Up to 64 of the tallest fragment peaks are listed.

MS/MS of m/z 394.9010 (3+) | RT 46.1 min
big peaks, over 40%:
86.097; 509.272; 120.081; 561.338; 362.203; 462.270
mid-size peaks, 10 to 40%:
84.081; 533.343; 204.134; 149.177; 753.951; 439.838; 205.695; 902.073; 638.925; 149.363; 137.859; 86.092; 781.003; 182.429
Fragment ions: 204.134 [y2], 362.203 [y4], 509.272 [y5], 462.270 [b4], 561.338 [b5], 533.343 [a5], 84.081 [imm K-NH3], 86.097 [imm L/I], 120.081 [imm F]
Peptide: KGYIVIFGTGK, high
PTMs: none; Formula: C57H91N13O14; Calculated monoisotopic mass: 1181.6808 Da; Precursor mass error: +0.3 ppm; Explained intensity: 71%; Bond coverage: 5 of 10; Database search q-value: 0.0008; Protein match: Type IV pilus biogenesis factor PilY1 (pilY1, Q9HVM8); Protein's organism: Pseudomonas aeruginosa; Measured neutral mass: 1181.681 Da; Residues whose order the peaks leave open: K1-I4, G8-T9, G10-K11

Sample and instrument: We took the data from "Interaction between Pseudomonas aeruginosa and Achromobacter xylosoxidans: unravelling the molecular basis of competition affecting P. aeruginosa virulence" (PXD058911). Organisms in this study: Pseudomonas aeruginosa and Achromobacter xylosoxidans. The sample was digested using trypsin. The mass spectrometer was Q Exactive HF.